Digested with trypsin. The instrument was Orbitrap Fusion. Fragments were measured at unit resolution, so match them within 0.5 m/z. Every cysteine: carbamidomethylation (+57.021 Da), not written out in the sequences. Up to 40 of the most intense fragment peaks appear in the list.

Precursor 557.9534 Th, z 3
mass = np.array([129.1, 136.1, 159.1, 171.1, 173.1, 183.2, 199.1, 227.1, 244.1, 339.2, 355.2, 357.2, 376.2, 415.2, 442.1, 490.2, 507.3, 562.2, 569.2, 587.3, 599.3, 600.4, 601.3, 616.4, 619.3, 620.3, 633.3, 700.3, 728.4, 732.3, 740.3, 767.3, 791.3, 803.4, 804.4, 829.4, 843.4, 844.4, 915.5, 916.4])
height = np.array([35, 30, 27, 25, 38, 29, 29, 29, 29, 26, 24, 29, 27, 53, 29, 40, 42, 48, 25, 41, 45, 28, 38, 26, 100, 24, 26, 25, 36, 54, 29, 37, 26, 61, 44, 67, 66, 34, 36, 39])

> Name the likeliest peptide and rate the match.
KDIELEDPLENTGAK (prob. 99%)

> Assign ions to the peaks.
m/z 129.1: y1-H2O
m/z 227.1: b2-NH3
m/z 244.1: b2
m/z 339.2: b3-H2O
m/z 357.2: b3
m/z 376.2: y4
m/z 415.2: y8++
m/z 490.2: y5
m/z 599.3: b5
m/z 619.3: y6
m/z 620.3: y6 isotope
m/z 700.3: a6
m/z 732.3: y7
m/z 829.4: y8
m/z 843.4: b7
m/z 844.4: b7 isotope

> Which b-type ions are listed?
b2, b3, b5 and b7.

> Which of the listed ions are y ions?
y4, y5, y6, y7 and y8.

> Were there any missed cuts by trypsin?
missed=1; after K1.

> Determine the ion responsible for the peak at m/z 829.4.
The peak at m/z 829.4 is the ion y8, which here means the last 8 residues (PLENTGAK), charge 1+.